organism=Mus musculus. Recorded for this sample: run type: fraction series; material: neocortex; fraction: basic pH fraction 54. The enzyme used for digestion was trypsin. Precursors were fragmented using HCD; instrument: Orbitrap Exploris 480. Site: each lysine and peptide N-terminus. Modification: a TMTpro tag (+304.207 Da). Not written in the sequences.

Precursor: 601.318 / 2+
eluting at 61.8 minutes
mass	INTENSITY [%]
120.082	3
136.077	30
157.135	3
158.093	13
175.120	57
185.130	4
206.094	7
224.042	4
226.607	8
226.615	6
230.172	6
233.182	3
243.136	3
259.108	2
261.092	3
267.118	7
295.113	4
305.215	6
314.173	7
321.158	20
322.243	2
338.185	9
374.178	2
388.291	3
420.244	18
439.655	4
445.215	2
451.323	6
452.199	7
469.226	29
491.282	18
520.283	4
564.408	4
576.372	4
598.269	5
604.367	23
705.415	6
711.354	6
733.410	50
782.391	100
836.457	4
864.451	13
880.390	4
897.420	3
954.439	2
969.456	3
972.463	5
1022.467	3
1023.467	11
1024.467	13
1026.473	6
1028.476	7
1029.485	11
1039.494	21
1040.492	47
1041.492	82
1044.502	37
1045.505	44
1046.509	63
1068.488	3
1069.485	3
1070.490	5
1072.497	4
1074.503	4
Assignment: DALEMYR, very strong
PTMs: only the fixed ones; Share of listed intensity explained: 50%; Cleavages seen: 6 of 6; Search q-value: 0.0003; Source protein: Diacylglycerol kinase iota (Dgki, D3YWQ0); Location: 411-417; Protein's organism: Mus musculus; Precursor neutral mass: 1200.621 Da; Order taken from the database: none
Assignments: Imm-Y 136.077, internal AL-CO 157.135, y1-NH3 158.093, y1 175.120, internal AL 185.130, internal LE 243.136, internal EM 261.092, internal MY-CO 267.118, internal MY 295.113, whole tag 305.215, internal ALE 314.173, y2-NH3 321.158, y2 338.185, internal LEM 374.178, b1 420.244, internal ALEM 445.215, y3-NH3 452.199, y3 469.226, b2 491.282, a3 576.372, y4 598.269, b3 604.367, a4 705.415, y5 711.354, b4 733.410, y6 782.391, a5 836.457, b5 864.451